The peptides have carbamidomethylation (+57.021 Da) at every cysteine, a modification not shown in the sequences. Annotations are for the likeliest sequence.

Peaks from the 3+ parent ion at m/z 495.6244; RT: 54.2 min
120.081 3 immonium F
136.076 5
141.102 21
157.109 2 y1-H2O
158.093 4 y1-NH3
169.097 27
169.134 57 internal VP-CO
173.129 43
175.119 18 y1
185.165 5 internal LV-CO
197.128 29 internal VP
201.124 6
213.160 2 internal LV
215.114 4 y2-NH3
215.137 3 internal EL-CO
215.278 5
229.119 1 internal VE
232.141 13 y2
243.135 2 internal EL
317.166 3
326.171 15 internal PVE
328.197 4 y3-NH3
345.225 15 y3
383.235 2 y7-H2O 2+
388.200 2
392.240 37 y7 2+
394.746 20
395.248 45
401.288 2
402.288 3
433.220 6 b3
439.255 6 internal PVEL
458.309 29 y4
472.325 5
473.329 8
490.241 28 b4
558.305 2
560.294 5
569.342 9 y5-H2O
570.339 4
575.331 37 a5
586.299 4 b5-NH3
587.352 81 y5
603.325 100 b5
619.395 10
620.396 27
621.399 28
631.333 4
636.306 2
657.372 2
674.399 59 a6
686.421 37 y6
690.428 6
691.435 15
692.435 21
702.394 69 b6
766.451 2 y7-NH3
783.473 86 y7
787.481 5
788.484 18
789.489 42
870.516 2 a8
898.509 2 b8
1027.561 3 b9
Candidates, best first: {"RFEGLVPVELLGR": 0.99}
Calculated mass: 1483.8511 Da
Bond coverage: 10 of 12
Precursor neutral mass: 1483.851 Da
Residues the ladder does not order: R1-E3
Likely interfering peptide: SIPAFAILR (2+), giving b2 201.124, y3 401.288, y4 472.325, y5 619.395, y6 690.428, y7 787.481

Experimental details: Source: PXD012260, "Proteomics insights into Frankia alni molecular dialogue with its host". Organism of origin: Frankia alni ACN14a. Recorded for this sample: strain: ACN14a. enzyme=trypsin. The mass spectrometer was Q Exactive.